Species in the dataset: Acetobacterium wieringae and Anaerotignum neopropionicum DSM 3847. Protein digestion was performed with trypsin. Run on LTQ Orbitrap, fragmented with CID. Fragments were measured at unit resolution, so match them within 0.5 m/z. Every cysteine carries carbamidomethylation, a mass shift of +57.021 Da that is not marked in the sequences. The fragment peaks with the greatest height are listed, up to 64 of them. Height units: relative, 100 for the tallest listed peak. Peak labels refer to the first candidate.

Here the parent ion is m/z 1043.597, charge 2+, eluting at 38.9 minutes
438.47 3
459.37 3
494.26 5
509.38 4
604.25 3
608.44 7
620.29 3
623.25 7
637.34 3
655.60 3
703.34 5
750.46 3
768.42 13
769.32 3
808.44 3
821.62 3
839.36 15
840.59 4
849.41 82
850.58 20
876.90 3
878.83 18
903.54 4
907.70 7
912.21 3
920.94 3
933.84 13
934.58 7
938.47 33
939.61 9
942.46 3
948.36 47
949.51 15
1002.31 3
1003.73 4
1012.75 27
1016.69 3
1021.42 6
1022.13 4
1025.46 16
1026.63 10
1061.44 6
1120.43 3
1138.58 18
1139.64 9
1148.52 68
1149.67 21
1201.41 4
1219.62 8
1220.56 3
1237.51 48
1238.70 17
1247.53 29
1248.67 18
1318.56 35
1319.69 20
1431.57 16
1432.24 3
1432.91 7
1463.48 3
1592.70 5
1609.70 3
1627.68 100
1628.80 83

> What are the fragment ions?
y4 494.26, y5 623.25, y7 849.41, y8 948.36, y9 1061.44, y10 1148.52, y11 1247.53, y12 1318.56, y13 1431.57, y15 1627.68, y16^2+ 878.83, y17^2+ 942.46, b7 768.42, b8 839.36, b9 938.47, b10 1025.46, b11 1138.58, b12 1237.51, b15 1592.70, y15-H2O 1609.70, b6-H2O 637.34, b7-H2O 750.46, b12-H2O 1219.62, b7 M+1 769.32, y7 M+1 850.58, b9 M+1 939.61, y8 M+1 949.51, b10 M+1 1026.63, b11 M+1 1139.64, y10 M+1 1149.67, b12 M+1 1238.70, y11 M+1 1248.67, y12 M+1 1319.69, y15 M+1 1628.80

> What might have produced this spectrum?
TTQKPVLAVSIVPEETFVK, 99%

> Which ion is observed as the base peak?
The identity of the m/z 1627.68 peak is y15: the last 15 residues (PVLAVSIVPEETFVK), charge 1+.

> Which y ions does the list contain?
y4, y5, y7, y8, y9, y10, y11, y12, y13, y15, y16 and y17.